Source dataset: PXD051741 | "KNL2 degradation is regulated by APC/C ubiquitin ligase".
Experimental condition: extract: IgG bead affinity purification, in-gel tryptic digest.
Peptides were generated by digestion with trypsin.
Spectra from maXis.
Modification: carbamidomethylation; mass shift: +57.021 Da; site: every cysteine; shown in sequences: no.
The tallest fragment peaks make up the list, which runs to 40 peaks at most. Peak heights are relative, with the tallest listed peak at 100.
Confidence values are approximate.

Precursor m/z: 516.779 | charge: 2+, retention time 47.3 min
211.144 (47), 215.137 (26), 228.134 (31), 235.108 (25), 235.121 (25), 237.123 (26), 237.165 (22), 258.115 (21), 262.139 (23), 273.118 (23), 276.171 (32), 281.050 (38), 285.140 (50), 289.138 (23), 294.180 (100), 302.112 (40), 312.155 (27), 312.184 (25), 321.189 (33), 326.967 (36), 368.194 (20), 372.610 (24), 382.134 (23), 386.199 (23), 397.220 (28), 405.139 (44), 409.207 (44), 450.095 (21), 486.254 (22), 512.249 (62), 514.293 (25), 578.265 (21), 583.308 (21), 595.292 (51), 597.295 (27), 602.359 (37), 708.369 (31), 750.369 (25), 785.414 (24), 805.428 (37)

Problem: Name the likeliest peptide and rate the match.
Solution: VQPIWDFK
Conf.: confident, 99%

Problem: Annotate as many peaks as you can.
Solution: 228.13: b2, 276.17: y2-H2O, 289.14: y4-H2O(2+), 294.18: y2, 397.22: internal-PIW, 409.21: y3, 512.25: internal-PIWD, 578.27: y4-NH3, 595.29: y4, 708.37: y5, 805.43: y6

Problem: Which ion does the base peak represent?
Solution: The peak at m/z 294.180 is the ion y2, which here means the last 2 residues (FK), charge 1+.

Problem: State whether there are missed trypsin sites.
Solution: Zero missed sites.